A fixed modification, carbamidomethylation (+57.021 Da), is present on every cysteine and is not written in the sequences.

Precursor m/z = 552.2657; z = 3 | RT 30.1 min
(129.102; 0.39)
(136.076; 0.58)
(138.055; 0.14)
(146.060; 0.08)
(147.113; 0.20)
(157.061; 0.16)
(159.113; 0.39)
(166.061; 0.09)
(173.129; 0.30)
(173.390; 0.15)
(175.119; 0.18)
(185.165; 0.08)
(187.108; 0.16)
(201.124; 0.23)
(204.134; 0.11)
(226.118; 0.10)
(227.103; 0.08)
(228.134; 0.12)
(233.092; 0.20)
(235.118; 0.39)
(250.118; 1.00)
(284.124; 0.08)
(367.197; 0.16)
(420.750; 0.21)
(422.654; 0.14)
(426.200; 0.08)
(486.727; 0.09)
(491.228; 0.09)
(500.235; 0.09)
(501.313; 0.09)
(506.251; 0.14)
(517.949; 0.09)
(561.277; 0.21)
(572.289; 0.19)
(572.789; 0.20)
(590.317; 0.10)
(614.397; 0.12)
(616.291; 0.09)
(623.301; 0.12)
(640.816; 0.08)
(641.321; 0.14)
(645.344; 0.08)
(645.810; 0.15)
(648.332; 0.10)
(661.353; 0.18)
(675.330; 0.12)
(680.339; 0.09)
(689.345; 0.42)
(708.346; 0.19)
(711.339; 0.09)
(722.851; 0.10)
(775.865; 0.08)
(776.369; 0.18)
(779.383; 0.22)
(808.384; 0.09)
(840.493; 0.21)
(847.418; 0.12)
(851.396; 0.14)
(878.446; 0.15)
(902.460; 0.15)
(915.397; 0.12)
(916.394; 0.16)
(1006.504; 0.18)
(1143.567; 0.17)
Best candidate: NYPHHGAVAFGH[+15.9949]FGK 0.45
Measured neutral mass: 1653.775 Da
Peak labels:
| m/z | ion |
|---|---|
| 129.10 | y1-H2O |
| 136.08 | Imm-Y |
| 147.11 | y1 |
| 187.11 | y2-NH3 |
| 204.13 | y2 |
| 228.13 | int. GAV |
| 250.12 | a2 |
| 500.24 | int. PHHGA |
| 561.28 | y5 |
| 572.29 | y11++ |
| 572.79 | y11++ M+1 |
| 640.82 | y12++ |
| 689.35 | y13++ |
| 708.35 | y6 |
| 779.38 | y7 |
| 878.45 | y8 |
| 1006.50 | y10 |
| 1143.57 | y11 |

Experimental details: Experimental condition: organism: human gut microbiota; material: fecal microbes (stool). The sample was digested using trypsin. The instrument was Orbitrap Fusion, and the fragmentation method was HCD.